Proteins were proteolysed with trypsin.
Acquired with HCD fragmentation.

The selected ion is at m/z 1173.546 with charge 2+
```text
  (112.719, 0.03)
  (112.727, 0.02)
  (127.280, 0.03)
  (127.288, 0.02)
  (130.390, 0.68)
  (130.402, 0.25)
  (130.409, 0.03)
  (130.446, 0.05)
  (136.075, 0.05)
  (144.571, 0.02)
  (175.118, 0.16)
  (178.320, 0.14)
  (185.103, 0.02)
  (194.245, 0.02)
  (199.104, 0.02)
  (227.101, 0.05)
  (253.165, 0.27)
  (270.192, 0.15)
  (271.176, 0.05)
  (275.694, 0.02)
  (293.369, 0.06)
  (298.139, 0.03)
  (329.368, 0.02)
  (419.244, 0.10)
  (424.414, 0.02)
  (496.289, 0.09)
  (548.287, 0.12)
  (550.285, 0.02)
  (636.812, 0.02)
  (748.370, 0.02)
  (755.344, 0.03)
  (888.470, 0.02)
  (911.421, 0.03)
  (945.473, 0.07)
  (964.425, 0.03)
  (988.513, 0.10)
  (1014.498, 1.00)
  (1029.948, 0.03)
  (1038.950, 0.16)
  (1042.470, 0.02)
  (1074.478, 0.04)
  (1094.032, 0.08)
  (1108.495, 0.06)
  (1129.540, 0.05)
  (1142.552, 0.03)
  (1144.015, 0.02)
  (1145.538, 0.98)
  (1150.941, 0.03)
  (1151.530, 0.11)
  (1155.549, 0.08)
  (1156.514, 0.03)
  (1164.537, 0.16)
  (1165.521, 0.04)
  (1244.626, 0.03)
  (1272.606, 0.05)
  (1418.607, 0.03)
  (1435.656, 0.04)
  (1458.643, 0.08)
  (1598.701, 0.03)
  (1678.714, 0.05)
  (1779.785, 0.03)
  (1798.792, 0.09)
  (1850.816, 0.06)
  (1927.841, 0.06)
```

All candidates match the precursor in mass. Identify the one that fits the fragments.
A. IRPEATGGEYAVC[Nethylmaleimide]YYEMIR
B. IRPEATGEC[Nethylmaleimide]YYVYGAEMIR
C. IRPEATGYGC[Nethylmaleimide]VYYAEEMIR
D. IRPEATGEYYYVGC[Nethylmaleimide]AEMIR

C
The number of matched b and y ions is 16 for A, 13 for B, 23 for C and 13 for D.

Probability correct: 99%
Labelled peaks:
immonium Y: 136.075
y1: 175.118
b2-NH3: 253.165
b2: 270.192
y2-NH3: 271.176
int PEA: 298.139
y3: 419.244
b4: 496.289
y4: 548.287
b11 2+: 636.812
y6: 748.370
b8: 888.470
y7: 911.421
b9: 945.473
b16 2+: 964.425
b17 2+: 1029.948
y17 2+: 1038.950
y8: 1074.478
y18-NH3 2+: 1108.495
y9-H2O: 1155.549
b10-NH3: 1156.514
parent-H2O 2+: 1164.537
b11: 1272.606
b12: 1435.656
y11: 1458.643
b13: 1598.701
y13: 1678.714
y14: 1779.785
b15: 1798.792
y15: 1850.816
b16: 1927.841